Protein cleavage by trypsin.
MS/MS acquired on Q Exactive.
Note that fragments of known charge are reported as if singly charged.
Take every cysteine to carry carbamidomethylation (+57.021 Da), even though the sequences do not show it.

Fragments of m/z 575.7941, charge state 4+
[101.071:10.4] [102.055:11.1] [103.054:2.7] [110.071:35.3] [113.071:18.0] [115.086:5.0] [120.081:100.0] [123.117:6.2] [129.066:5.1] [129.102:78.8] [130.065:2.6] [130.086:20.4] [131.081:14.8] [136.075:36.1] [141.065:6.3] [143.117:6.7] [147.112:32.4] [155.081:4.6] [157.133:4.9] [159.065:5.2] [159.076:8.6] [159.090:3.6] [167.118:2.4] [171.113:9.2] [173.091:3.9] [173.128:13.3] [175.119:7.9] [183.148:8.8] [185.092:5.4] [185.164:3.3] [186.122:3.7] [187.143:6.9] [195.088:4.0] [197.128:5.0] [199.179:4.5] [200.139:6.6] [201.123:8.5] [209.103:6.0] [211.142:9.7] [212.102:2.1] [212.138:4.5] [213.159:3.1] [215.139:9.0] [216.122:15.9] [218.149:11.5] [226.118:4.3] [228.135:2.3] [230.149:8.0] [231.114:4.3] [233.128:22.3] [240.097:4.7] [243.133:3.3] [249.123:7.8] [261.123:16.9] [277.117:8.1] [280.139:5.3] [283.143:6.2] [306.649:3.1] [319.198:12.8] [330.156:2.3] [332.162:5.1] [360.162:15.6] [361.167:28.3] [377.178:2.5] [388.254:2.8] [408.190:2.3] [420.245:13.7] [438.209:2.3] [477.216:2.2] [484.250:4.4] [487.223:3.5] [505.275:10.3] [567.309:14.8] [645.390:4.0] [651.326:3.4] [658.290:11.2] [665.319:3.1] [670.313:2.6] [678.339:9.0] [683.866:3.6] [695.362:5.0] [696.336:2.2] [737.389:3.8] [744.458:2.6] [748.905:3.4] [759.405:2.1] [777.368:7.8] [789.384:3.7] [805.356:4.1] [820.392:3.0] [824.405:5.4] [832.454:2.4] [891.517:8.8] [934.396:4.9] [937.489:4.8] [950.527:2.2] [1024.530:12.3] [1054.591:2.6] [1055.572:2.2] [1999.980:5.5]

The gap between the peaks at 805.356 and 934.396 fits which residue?
The gap amounts to 129.040; the matching residue is glutamate (E) at residue mass 129.043.

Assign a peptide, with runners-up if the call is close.
1. GTAAHGYFELTKSLEQFTTAK (0.99)

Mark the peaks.
147.112 y1+, 218.149 y2+, 319.198 y3+, 420.245 y4+, 567.309 y5+, 695.362 y6+, 824.405 y7+, 937.489 y8+, 1024.530 y9+, 683.866 y12++, 1999.980 y17+, 159.076 b2+, 438.209 b5+, 658.290 b7+, 805.356 b8+, 934.396 b9+, 129.102 y1-H2O+, 130.086 y1-NH3+, 200.139 y2-H2O+, 201.123 y2-NH3+, 678.339 y6-NH3+, 141.065 b2-H2O+, 212.102 b3-H2O+, 283.143 b4-H2O+, 477.216 b6-H2O+, 131.081 a2+, 777.368 a8+, 155.081 internal TA-H2O, 173.091 internal TA, 187.143 internal LT-CO, 195.088 internal HG, 197.128 internal LT-H2O, 209.103 internal AH, 212.138 internal TK-H2O, 215.139 internal LT, 230.149 internal TK, 231.114 internal FT-H2O, 243.133 internal EL, 249.123 internal FT, 277.117 internal FE, 280.139 internal AAH, 377.178 internal QFT, 101.071 imm. Q, 102.055 imm. E, 110.071 imm. H, 120.081 imm. F, 136.075 imm. Y

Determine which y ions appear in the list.
y1, y2, y3, y4, y5, y6, y7, y8, y9, y12 and y17.

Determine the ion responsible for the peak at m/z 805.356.
The peak at m/z 805.356 comes from b8+, that is, the first 8 residues (GTAAHGYF), charge 1+.

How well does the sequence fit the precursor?
The theoretical value, m/z 575.7944, yields a relative error of -0.5 ppm.

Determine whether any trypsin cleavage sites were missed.
Total missed: 1 (after K12).